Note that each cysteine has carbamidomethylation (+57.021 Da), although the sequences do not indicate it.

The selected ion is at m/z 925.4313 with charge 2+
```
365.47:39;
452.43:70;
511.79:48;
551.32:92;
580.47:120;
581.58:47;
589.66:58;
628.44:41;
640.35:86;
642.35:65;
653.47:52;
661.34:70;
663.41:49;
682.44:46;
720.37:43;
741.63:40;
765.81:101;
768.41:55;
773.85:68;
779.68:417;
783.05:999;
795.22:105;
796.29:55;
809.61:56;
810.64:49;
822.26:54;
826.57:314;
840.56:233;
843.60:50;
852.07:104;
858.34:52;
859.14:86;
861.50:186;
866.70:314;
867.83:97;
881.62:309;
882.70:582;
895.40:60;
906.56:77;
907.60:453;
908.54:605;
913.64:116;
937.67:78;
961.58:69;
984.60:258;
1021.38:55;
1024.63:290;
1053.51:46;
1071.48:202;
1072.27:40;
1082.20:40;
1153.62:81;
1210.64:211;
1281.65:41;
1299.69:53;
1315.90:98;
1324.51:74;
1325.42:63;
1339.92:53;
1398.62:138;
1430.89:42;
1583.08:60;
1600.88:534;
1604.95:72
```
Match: VADPQEGESASPMVSDPK[Label:13C(6)] [confident, 99%]
Modified residues: a heavy SILAC label on K18; Molecular formula: C70[13C]6H122N20O31S; Theoretical neutral mass: 1848.8507 Da; Precursor mass error: -1.4 ppm; Backbone bonds with an ion: 13 of 17; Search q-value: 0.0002; Species: Mus musculus; Precursor neutral mass: 1848.848 Da; Order not shown by the fragments: V1-A2, P4-Q5, S15-D16, P17-K18
Identified fragments:
```
365.47:39 unknown;
452.43:70 y4;
511.79:48 unknown;
551.32:92 y5;
580.47:120 unknown;
581.58:47 unknown;
589.66:58 unknown;
628.44:41 unknown;
640.35:86 b6;
642.35:65 unknown;
653.47:52 unknown;
661.34:70 unknown;
663.41:49 unknown;
682.44:46 y6;
720.37:43 unknown;
741.63:40 unknown;
765.81:101 unknown;
768.41:55 unknown;
773.85:68 unknown;
779.68:417 y7;
783.05:999 y15^2;
795.22:105 unknown;
796.29:55 unknown;
809.61:56 b8-17;
810.64:49 unknown;
822.26:54 unknown;
826.57:314 b8;
840.56:233 y16^2;
843.60:50 unknown;
852.07:104 unknown;
858.34:52 unknown;
859.14:86 unknown;
861.50:186 unknown;
866.70:314 y8;
867.83:97 y8+i;
881.62:309 unknown;
882.70:582 unknown;
895.40:60 b9-18;
906.56:77 unknown;
907.60:453 unknown;
908.54:605 unknown;
913.64:116 b9;
937.67:78 y9;
961.58:69 unknown;
984.60:258 b10;
1021.38:55 unknown;
1024.63:290 y10;
1053.51:46 b11-18;
1071.48:202 b11;
1072.27:40 unknown;
1082.20:40 unknown;
1153.62:81 y11;
1210.64:211 y12;
1281.65:41 b13-18;
1299.69:53 b13;
1315.90:98 unknown;
1324.51:74 unknown;
1325.42:63 unknown;
1339.92:53 y13;
1398.62:138 b14;
1430.89:42 unknown;
1583.08:60 unknown;
1600.88:534 b16;
1604.95:72 unknown
```

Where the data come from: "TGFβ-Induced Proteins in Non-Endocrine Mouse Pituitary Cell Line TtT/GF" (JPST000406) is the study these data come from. The biological source of the sample is Mus musculus. Recorded for this sample: strain: TtT/GF; material: cultured cells; silac mix: vehicle (light) and TGFβ (heavy); fraction: fraction 1. Enzymatic digestion was performed using trypsin. Run on LTQ Orbitrap. Expect fragment mass errors of up to 0.5 m/z.